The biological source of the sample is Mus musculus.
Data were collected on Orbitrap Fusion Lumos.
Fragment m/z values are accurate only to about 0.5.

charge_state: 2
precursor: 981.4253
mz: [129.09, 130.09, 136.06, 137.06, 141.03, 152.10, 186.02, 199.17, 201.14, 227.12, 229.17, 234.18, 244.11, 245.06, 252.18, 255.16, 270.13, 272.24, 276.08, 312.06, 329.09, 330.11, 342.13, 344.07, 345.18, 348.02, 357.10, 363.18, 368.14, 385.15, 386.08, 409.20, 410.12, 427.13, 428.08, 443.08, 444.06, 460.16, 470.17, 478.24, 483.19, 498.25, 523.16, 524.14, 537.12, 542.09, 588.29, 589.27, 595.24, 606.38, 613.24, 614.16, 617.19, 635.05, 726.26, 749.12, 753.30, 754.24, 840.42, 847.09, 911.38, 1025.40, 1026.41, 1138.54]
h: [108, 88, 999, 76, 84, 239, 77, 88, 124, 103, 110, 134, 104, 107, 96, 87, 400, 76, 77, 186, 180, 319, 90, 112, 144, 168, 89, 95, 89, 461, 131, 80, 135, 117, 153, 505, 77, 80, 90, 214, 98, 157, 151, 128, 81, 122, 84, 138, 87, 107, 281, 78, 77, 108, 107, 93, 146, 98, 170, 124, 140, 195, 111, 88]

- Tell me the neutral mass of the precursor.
  It comes to 1960.836 Da, via (m/z − 1.00728) × 2.

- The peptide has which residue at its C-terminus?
  Lysine, symbol K.

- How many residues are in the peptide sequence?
  17 residues.

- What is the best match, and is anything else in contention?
  S(ph)AEDLDLLNASFQDESK
Conf.: confident

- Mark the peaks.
  y1-H2O 129.09
b2-H3PO4 141.03
y2 234.18
b3-H3PO4 270.13
y3-H2O 345.18
y3 363.18
b3 368.14
b4-H3PO4 385.15
b4-H3PO4 iso1 386.08
y4-H2O 460.16
y4 478.24
b4 483.19
b5-H3PO4 498.25
y5-H2O 588.29
y5-NH3 589.27
y5 606.38
b6-H3PO4 613.24
b6-H3PO4 iso1 614.16
y11-H2O++ 617.19
b7-H3PO4 726.26
y6 753.30
y7 840.42
y8 911.38
y9 1025.40
y9 iso1 1026.41
y10 1138.54

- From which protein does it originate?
  Synaptojanin-1 (Synj1, Q8CHC4), residues 820 to 836.

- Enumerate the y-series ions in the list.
  y2, y3, y4, y5, y6, y7, y8, y9 and y10.

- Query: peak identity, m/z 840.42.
  m/z 840.42 = y7; the last 7 residues (SFQDESK), charge 1+.